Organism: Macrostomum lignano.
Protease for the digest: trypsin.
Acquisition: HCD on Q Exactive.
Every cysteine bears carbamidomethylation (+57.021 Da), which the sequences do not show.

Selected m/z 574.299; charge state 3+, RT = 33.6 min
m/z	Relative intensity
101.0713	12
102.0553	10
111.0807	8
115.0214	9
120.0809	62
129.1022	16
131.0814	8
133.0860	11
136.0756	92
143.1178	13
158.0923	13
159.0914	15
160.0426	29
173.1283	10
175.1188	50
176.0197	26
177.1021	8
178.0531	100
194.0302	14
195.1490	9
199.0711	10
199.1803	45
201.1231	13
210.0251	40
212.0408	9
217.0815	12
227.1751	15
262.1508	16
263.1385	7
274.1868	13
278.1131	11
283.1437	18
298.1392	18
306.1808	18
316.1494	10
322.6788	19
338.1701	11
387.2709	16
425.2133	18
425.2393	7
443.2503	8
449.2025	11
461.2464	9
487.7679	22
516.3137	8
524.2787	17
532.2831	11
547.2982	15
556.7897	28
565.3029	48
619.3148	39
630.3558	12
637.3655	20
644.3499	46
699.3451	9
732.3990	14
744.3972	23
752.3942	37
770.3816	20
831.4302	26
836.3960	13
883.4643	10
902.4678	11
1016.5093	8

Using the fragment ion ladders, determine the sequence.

From precursor m/z 574.299 and charge 3+, the neutral mass comes to 1719.875 Da.

y ions, from the C-terminus, starting at water plus a proton (19.018):
y1 175.1188: +156.1010 = R
y2 274.1868: +99.0680 = V
y3 387.2709: +113.0841 = L/I
y4 516.3137: +129.0428 = E
y5 630.3558: +114.0421 = N
y6 744.3972: +114.0414 = N
y7 831.4302: +87.0330 = S
y8 902.4678: +71.0376 = A
y9 1016.5093: +114.0415 = N
From: last y ion; to: whole peptide (MH+); difference: 704.37 = an unassigned stretch

From a start of one proton (1.007), the b ions read from the N-terminal end:
b2 227.1751: +226.1678 = a gap consistent with L/I + L/I
b4 443.2503: +216.0752 = a mass that would fit D + T, or E + S

From b 443.2503, y 1016.5093 and the neutral mass: 262.13 = a mass that would fit V + Y

So far the sequence reads {226.1678}{216.0752}{262.13}NASNNELVR, with masses in place of the unread parts. Each L may be isoleucine.

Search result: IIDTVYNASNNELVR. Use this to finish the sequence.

226.1678 Da is II, whose residues add up to 226.168.
216.0752 Da is DT, whose residues add up to 216.075.
262.13 Da is VY, whose residues add up to 262.132.
Peptide mass: 1719.879 Da (calculated).

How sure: 0.99
Peaks accounted for:
m/z 136.0756: imm Y
m/z 175.1188: y1
m/z 199.1803: a2
m/z 831.4302: y7
m/z 744.3972: y6
m/z 298.1392: DTV-H2O internal
m/z 387.2709: y3
m/z 227.1751: b2
m/z 274.1868: y2
m/z 158.0923: y1-NH3
m/z 630.3558: y5
m/z 902.4678: y8
m/z 102.0553: imm E
m/z 316.1494: DTV internal
m/z 443.2503: b4
m/z 516.3137: y4
m/z 1016.5093: y9
m/z 425.2393: b4-H2O